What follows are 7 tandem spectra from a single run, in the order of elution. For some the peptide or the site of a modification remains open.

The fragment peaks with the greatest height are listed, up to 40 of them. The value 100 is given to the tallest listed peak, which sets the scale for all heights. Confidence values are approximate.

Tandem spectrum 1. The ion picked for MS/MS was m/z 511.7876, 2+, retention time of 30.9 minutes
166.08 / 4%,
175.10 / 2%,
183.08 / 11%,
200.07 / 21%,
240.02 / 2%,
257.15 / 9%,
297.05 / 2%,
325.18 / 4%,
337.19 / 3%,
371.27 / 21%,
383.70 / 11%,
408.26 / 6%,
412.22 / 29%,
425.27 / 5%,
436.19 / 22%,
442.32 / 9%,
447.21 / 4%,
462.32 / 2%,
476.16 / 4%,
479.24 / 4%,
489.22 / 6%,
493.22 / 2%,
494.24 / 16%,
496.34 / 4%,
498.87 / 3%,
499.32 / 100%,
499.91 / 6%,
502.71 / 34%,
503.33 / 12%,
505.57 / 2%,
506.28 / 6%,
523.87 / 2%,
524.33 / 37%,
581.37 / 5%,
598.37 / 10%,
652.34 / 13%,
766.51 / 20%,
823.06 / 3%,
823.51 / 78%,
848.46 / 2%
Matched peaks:
  175.10 y(1)
  183.08 b(2)-NH3
  200.07 b(2)
  257.15 b(3)
  337.19 b(4)-NH3
  371.27 y(3)
  383.70 y(8) 2+
  408.26 b(5)-NH3
  412.22 y(9) 2+
  442.32 y(4)
  496.34 a(6)
  499.32 y(5)
  502.71 precursor-H2O 2+
  506.28 b(6)-H2O
  524.33 b(6)
  598.37 y(6)
  652.34 b(8)
  766.51 y(8)
  823.51 y(9)
  848.46 b(10)
Top hit: AQGPAVGAPVR
How sure: high, 99%
Runners-up: -
Molecular formula: C44H75N15O13
Precursor mass error: -6.1 ppm
Matched intensity: 80%

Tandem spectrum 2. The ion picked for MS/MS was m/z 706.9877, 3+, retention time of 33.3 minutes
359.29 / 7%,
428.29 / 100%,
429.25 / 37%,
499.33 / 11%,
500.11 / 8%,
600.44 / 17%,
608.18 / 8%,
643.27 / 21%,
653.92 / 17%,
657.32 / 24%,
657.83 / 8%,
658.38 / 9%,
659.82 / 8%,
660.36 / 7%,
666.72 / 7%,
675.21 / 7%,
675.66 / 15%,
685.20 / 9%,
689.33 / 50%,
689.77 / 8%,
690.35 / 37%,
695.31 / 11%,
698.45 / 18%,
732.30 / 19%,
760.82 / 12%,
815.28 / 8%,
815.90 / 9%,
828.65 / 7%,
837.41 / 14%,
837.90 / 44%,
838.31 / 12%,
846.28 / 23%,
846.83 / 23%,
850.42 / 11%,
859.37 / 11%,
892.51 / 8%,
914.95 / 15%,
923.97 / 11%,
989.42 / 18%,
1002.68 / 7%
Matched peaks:
  428.29 y(4)
  429.25 y(4) M+1
  499.33 y(5)
  600.44 y(6)
  657.32 y(7)
  659.82 y(20) 3+
  675.66 b(14) 2+
  732.30 b(15) 2+
  815.28 y(17) 2+
  837.41 b(18)-H2O 2+
  846.28 b(18) 2+
  859.37 y(18) 2+
  989.42 y(20) 2+
Top hit: AAMESGSSSSHTSELGTAPPSK
How sure: fairly high, 90%
Runners-up: -
Molecular formula: C85H139N25O36S
Precursor mass error: -5.8 ppm
Matched intensity: 44%

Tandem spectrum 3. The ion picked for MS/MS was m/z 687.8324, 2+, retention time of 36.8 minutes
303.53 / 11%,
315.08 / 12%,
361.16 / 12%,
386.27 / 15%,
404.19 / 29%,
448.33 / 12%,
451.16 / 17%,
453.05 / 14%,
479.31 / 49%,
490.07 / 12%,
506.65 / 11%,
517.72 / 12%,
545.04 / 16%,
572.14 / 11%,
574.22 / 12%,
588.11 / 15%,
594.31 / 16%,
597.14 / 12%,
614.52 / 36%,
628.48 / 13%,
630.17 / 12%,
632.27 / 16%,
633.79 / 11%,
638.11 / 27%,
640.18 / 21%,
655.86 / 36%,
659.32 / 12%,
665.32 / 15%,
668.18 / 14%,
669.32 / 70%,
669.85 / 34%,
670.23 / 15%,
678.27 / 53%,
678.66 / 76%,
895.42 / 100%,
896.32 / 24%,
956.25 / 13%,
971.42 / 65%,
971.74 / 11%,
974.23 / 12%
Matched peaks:
  386.27 b(4)-H2O
  404.19 b(4)
  614.52 b(6)
  632.27 y(5)
  678.66 precursor-H2O 2+
  971.42 y(8)
Top hit: AGQM[Oxidation]PLETEQVR
How sure: low, 55%
Runners-up: WKPTDDDATVAR - very low, 5%; none of these - low, 40%

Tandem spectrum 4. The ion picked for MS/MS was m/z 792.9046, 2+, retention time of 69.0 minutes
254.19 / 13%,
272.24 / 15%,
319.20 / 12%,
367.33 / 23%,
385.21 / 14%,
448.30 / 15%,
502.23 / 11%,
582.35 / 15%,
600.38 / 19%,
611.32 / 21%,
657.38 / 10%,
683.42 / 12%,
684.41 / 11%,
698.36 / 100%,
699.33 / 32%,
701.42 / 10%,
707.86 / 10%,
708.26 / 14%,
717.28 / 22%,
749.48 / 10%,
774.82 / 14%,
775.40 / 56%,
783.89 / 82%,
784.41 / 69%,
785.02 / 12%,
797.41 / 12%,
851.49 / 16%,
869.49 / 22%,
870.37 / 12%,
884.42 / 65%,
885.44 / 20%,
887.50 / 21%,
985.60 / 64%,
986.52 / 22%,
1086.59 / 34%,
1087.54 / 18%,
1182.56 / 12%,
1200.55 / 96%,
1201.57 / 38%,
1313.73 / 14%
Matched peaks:
  254.19 b(3)-H2O
  272.24 b(3)
  319.20 y(3)
  367.33 b(4)-H2O
  385.21 b(4)
  448.30 y(4)
  582.35 b(6)-H2O
  600.38 b(6)
  611.32 y(5)
  657.38 y(12) 2+
  683.42 b(7)-H2O
  698.36 y(6)
  699.33 y(6) M+1
  701.42 b(7)
  707.86 y(13) 2+
  783.89 precursor-H2O 2+
  797.41 y(7)
  869.49 b(9)-H2O
  870.37 b(9)-H2O M+1
  884.42 y(8)
  885.44 y(8) M+1
  887.50 b(9)
  985.60 y(9)
  986.52 y(9) M+1
  1086.59 y(10)
  1087.54 y(10) M+1
  1182.56 y(11)-H2O
  1200.55 y(11)
  1201.57 y(11) M+1
  1313.73 y(12)
Top hit: GITINTTSVSYETAK
How sure: high, 99%
Runners-up: -
Molecular formula: C68H113N17O26
Precursor mass error: -6.1 ppm
Matched intensity: 78%

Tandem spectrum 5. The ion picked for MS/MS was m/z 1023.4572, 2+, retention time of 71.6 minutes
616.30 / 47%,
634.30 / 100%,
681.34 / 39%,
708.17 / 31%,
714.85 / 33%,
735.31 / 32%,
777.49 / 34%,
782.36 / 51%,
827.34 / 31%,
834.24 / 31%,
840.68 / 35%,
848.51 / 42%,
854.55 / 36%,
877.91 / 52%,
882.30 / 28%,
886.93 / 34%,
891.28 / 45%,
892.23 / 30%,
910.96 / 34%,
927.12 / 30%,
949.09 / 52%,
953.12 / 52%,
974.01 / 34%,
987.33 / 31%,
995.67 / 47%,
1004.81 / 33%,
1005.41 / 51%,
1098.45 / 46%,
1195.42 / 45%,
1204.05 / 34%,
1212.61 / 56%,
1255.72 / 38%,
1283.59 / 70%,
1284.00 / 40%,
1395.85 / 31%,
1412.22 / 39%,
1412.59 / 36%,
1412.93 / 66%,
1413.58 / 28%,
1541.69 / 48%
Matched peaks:
  634.30 y(5)
  834.24 y(7)
  854.55 b(8)
  1098.45 b(10)
  1212.61 b(11)
  1283.59 b(12)
  1412.59 b(13)
  1541.69 b(14)
Top hit: AAINNLEKEDNAEEEEDL
How sure: fairly high, 90%
Runners-up: -
Molecular formula: C83H132N22O38
Precursor mass error: -3.6 ppm
Matched intensity: 25%

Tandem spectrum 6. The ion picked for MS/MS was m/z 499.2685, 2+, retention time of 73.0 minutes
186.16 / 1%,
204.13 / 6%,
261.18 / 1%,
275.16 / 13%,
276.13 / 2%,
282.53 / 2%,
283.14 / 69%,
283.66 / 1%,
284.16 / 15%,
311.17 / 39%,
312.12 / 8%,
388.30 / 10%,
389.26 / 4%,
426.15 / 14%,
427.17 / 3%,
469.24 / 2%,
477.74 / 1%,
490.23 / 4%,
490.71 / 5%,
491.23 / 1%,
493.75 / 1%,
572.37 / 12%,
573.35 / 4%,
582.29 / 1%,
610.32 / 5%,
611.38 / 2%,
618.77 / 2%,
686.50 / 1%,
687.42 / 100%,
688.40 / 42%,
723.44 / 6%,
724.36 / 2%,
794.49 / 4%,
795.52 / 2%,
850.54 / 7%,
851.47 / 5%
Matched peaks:
  204.13 y(2)
  275.16 y(3)
  283.14 a(2)
  311.17 b(2)
  388.30 y(4)
  389.26 y(4) M+1
  426.15 b(3)
  427.17 b(3) M+1
  490.23 precursor-H2O 2+
  572.37 y(6)
  573.35 y(6) M+1
  610.32 b(5)
  611.38 b(5) M+1
  687.42 y(7)
  688.40 y(7) M+1
  723.44 b(6)
  724.36 b(6) M+1
  794.49 b(7)
  795.52 b(7) M+1
  850.54 y(8)
  851.47 b(8)
Top hit: FYDALIAGK
How sure: high, 99%
Runners-up: -
Molecular formula: C48H72N10O13
Precursor mass error: -5.6 ppm
Matched intensity: 89%

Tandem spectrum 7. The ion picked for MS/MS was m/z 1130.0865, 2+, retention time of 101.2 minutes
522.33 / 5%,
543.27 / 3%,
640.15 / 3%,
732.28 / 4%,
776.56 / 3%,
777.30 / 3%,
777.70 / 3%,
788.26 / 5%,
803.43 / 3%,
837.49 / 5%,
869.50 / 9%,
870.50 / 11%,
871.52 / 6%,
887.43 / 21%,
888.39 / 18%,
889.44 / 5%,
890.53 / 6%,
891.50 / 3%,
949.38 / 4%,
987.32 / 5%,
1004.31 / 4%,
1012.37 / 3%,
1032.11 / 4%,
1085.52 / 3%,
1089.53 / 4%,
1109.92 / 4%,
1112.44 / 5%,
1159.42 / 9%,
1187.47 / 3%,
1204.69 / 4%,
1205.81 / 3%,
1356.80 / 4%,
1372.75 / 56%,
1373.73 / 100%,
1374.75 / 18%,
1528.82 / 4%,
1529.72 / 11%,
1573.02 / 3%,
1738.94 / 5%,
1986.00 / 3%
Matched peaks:
  777.30 y(6)
  869.50 b(8)-H2O
  870.50 b(8)-NH3
  871.52 b(8)-NH3 M+1
  887.43 b(8)
  890.53 y(7)
  891.50 y(7) M+1
  1089.53 y(9)
  1204.69 y(10)
  1205.81 y(10) M+1
  1372.75 y(12)
  1528.82 y(14)
  1738.94 b(16)
Top hit: LVDQFQGVPADAQLQQFVQK
How sure: fairly high, 90%
Runners-up: -
Molecular formula: C102H159N27O31
Precursor mass error: -4.9 ppm
Matched intensity: 36%

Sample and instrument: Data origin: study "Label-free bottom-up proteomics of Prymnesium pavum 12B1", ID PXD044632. Species of origin: Prymnesium parvum. The sample: strain: 12B1; material: lyophilized cell pellet; extract: tryptic peptides (urea/SDS lysate). The protein sample was treated with trypsin for digestion. Measured on Orbitrap Fusion (CID). Fragments were measured at unit resolution, so match them within 0.5 m/z.